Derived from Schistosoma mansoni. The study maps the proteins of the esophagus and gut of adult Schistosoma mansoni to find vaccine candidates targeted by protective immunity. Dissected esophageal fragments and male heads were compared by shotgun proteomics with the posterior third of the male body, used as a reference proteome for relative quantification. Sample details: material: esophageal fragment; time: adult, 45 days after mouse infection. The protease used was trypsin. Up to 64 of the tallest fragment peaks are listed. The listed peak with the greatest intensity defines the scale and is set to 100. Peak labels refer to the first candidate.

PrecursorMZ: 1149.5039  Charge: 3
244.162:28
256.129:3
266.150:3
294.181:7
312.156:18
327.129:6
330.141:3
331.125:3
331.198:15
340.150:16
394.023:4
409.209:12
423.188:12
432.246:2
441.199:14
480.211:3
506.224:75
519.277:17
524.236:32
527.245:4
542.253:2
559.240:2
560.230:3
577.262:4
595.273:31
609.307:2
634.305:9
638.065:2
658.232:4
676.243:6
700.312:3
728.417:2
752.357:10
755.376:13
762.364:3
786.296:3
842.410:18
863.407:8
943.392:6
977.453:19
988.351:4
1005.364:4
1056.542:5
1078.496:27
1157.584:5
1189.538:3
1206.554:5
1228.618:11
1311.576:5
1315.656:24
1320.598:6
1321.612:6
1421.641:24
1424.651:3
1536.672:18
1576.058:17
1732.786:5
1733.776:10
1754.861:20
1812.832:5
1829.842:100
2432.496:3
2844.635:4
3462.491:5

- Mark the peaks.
  m/z 244.162: y(2)
m/z 294.181: internal PPV
m/z 312.156: a(3)
m/z 330.141: internal SQN
m/z 331.125: internal SNE
m/z 331.198: y(3)
m/z 340.150: b(3)
m/z 409.209: internal PPVD
m/z 423.188: b(4)-H2O
m/z 432.246: y(4)
m/z 441.199: b(4)
m/z 519.277: y(5)
m/z 524.236: b(5)-H2O
m/z 527.245: internal PVDTN
m/z 542.253: b(5)
m/z 595.273: b(6)-H2O
m/z 634.305: y(6)
m/z 700.312: b(7)
m/z 762.364: y(7)
m/z 863.407: y(8)
m/z 943.392: b(9)
m/z 977.453: y(9)
m/z 1078.496: y(10)
m/z 1189.538: y(11)-NH3
m/z 1206.554: y(11)
m/z 1320.598: y(12)
m/z 1321.612: y(12) isotope
m/z 1421.641: y(13)
m/z 1536.672: y(14)
m/z 1732.786: y(16)
m/z 1733.776: y(16) isotope
m/z 1812.832: y(17)-NH3
m/z 1829.842: y(17)

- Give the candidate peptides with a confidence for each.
  - [Gln->pyro-Glu]-QEVTTASNEDTESQNPPVDTNQTNTQDSTSPK (0.99)